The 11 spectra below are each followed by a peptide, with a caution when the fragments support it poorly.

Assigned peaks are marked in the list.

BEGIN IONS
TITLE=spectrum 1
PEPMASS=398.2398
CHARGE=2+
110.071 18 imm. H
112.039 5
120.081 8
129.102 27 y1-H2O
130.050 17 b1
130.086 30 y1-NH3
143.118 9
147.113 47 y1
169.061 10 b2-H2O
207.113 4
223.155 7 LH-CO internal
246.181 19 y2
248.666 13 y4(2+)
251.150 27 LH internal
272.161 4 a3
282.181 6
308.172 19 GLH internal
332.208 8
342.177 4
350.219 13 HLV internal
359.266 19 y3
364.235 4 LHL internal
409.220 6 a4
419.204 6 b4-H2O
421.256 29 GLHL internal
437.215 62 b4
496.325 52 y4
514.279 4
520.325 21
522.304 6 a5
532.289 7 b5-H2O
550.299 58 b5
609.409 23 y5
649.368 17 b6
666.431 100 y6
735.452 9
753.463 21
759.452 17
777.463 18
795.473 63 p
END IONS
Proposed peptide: (ac)-SGLHLVK (confident)
Modifications: acetylation on the N-terminus
Theoretical neutral mass: 794.4650 Da
Residues whose order the peaks leave open: none

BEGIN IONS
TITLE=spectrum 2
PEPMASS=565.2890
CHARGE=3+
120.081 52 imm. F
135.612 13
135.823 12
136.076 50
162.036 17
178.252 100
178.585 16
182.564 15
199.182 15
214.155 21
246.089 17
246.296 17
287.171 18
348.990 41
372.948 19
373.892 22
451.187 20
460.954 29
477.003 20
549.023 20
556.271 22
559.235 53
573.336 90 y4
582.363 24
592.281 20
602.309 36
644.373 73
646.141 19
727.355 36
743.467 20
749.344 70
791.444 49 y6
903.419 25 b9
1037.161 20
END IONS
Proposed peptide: ISENTAEGTAFRLER (possible)

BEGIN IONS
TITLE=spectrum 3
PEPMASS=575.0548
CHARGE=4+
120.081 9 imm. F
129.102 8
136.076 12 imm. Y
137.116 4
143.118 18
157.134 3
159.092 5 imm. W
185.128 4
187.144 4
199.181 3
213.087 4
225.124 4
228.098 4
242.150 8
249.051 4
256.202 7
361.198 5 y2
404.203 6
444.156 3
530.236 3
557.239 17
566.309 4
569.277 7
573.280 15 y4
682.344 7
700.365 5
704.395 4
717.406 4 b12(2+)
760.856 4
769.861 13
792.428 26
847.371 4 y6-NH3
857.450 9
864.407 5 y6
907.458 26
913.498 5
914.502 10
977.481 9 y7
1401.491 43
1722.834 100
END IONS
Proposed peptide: KVPLLHNFHSFLYQPDWR (possible)

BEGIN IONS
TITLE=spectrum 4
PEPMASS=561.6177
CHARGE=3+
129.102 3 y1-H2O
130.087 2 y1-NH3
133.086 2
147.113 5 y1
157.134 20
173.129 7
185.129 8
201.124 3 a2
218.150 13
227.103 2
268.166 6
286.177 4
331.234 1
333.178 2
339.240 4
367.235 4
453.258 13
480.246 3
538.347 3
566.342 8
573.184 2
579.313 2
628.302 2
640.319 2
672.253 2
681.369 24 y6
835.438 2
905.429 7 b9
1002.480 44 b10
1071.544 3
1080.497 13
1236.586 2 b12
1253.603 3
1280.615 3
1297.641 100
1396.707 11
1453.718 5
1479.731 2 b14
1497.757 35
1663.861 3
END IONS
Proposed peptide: (ac)-SVNYAAGLSPYADKGK (possible)

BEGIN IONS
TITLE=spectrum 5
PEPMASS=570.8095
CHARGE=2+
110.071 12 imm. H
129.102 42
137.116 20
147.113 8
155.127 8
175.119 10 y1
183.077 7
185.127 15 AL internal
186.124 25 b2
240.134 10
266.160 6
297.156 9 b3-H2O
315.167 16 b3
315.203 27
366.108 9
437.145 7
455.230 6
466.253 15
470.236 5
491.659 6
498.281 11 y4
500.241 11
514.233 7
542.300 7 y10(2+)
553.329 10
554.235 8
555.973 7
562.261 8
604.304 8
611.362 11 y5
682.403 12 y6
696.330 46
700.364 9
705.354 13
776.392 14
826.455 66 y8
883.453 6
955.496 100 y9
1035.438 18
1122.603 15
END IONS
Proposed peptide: GKEGSALSHVR (confident)
Modifications: none
Theoretical neutral mass: 1139.6047 Da
Residues whose order the peaks leave open: G4-S5, S8-V10

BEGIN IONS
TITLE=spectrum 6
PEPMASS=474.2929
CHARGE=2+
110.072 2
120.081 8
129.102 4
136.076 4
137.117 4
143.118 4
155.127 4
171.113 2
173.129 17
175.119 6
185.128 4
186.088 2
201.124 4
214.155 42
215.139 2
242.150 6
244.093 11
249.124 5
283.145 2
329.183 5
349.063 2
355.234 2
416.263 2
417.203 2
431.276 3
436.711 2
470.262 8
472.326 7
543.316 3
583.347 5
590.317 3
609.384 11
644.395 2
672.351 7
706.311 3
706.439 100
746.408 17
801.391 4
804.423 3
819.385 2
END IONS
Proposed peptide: unknown

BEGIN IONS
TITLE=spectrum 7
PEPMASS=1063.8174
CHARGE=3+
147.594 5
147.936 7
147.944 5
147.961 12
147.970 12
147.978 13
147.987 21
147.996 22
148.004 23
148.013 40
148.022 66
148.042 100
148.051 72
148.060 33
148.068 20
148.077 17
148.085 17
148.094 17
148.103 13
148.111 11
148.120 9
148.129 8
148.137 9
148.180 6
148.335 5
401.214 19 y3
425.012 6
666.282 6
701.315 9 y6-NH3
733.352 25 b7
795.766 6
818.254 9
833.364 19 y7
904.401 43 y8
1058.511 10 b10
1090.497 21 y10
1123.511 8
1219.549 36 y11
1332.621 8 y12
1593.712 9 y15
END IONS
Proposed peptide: FASAENIPDLPYDYSSSLESVADETSPER (probable)
Modifications: none
Theoretical neutral mass: 3188.4310 Da
Residues whose order the peaks leave open: F1-I7, P8-L10, P11-Y14, S20-V21, D23-S26, P27-R29

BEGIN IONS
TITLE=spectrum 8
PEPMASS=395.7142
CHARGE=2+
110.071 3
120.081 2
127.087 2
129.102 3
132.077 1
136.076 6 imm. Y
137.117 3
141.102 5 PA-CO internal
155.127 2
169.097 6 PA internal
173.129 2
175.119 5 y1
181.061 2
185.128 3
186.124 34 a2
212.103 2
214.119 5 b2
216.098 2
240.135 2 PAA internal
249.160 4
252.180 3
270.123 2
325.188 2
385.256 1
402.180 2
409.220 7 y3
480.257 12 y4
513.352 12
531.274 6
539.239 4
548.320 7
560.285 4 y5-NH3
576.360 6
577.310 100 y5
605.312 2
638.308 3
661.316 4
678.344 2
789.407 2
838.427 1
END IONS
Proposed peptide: NVPAAYR (probable)
Modifications: none
Theoretical neutral mass: 789.4133 Da
Residues whose order the peaks leave open: N1-V2, A5-Y6

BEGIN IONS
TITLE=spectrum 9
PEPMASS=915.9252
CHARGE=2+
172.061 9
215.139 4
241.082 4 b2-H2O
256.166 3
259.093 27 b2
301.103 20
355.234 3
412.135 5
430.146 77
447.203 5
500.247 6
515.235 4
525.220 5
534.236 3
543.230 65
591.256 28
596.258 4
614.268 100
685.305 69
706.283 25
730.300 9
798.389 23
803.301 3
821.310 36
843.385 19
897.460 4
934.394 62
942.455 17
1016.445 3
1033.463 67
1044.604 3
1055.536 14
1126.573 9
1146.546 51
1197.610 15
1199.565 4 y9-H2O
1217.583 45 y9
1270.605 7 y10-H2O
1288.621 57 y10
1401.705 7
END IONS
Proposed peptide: EERQAYLTNEYMQR (possible)

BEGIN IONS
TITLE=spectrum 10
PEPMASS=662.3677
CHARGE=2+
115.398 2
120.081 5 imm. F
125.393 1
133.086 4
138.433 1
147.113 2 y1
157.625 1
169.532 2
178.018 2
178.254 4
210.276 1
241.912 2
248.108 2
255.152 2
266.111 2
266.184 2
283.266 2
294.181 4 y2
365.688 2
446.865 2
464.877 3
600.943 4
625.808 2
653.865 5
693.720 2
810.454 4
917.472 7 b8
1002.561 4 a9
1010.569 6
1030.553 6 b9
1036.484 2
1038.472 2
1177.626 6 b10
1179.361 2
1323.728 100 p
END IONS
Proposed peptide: HVRSHGDKLFK (probable)
Modifications: none
Theoretical neutral mass: 1322.7208 Da
Residues whose order the peaks leave open: H1-K8

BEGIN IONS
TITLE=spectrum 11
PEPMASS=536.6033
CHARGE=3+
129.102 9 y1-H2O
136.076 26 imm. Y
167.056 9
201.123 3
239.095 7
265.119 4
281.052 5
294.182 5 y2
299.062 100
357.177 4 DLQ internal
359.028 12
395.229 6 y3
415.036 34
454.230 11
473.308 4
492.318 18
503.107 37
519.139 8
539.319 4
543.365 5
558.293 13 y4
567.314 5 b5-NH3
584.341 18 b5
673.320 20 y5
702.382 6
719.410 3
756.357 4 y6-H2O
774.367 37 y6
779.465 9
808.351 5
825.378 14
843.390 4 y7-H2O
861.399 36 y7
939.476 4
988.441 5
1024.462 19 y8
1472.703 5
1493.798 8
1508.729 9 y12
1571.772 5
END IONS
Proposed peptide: VKDLQYSTDYTFK (confident)
Modifications: none
Theoretical neutral mass: 1606.7879 Da
Residues whose order the peaks leave open: K2-Q5, F12-K13

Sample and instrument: The biological material was derived from Homo sapiens. The study identifies proteins that interact with PD-1 in Jurkat T cells expressing Twin-Strep-tagged PD-1 after contact with SILAC heavy-labelled Raji B cells, expressing or lacking PD-L1, that present the superantigen SEE. Cells were analysed before stimulation and after 2 min of stimulation, in three independent replicates. Jurkat-PD-1-OST cells mixed with SILAC heavy (Lys8/Arg10) Raji cells plus SEE, lysed in n-dodecyl-β-maltoside, Strep-Tactin affinity purification, trypsin digestion; Orbitrap Fusion Lumos HCD data-dependent acquisition. Digestion of the proteins employed trypsin. Data acquired on Orbitrap Fusion Lumos. Where isotope peaks gave a fragment's charge, it was converted to its singly charged m/z.